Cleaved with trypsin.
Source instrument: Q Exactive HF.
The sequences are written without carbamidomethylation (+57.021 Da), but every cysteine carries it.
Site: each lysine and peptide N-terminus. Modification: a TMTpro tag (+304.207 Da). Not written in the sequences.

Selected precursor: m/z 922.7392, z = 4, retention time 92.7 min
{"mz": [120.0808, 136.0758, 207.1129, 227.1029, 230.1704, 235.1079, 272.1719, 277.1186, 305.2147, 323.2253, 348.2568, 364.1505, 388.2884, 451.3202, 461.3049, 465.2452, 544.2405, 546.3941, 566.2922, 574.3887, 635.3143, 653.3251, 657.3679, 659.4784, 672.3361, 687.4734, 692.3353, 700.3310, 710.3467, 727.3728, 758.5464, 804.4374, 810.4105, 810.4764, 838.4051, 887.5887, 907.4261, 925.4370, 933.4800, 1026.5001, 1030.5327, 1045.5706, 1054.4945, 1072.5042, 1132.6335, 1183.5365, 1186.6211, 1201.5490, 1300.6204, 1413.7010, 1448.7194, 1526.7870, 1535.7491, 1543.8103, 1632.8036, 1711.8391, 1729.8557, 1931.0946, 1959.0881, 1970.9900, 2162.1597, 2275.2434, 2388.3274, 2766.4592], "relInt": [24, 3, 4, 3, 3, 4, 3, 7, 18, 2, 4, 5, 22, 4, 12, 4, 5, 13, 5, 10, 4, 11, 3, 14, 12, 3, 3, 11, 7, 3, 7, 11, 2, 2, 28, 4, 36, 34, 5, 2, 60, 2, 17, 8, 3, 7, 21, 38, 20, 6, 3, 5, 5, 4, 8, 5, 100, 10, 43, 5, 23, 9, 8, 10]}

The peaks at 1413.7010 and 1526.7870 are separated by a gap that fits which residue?
The gap equals 113.0860 and corresponds to leucine or isoleucine (L/I), which has a residue mass of 113.0841.

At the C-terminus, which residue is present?
R (arginine).

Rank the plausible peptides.
CTSGQSFEVILKPPSFDGVPEFNASLPR
Posterior probability: 99%

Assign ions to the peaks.
120.0808 [Imm-F] | 207.1129 [int. SF-CO] | 227.1029 [int. PE] | 235.1079 [int. SF] | 272.1719 [y2] | 277.1186 [int. FE] | 305.2147 [tag ion] | 364.1505 [int. SFE] | 465.2452 [b1] | 544.2405 [int. PPSFD] | 546.3941 [int. LK] | 566.2922 [b2] | 635.3143 [b3-H2O] | 653.3251 [b3] | 657.3679 [y6] | 659.4784 [int. ILK] | 692.3353 [b4-H2O] | 710.3467 [b4] | 758.5464 [int. VILK] | 804.4374 [y7] | 810.4105 [a5] | 838.4051 [b5] | 907.4261 [b6-H2O] | 925.4370 [b6] | 933.4800 [y8] | 1030.5327 [y9] | 1054.4945 [b7-H2O] | 1072.5042 [b7] | 1183.5365 [b8-H2O] | 1186.6211 [y11] | 1201.5490 [b8] | 1300.6204 [b9] | 1413.7010 [b10] | 1448.7194 [y13] | 1526.7870 [b11] | 1535.7491 [y14] | 1632.8036 [y15] | 1711.8391 [y16-H2O] | 1729.8557 [y16] | 1931.0946 [a12] | 1959.0881 [b12] | 2162.1597 [y17] | 2275.2434 [y18] | 2388.3274 [y19]

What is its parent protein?
Stathmin-4 (Stmn4, P63043), residues 58 to 85.

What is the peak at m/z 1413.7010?
m/z 1413.7010 represents b10, namely the first 10 residues (CTSGQSFEVI), charge 1+.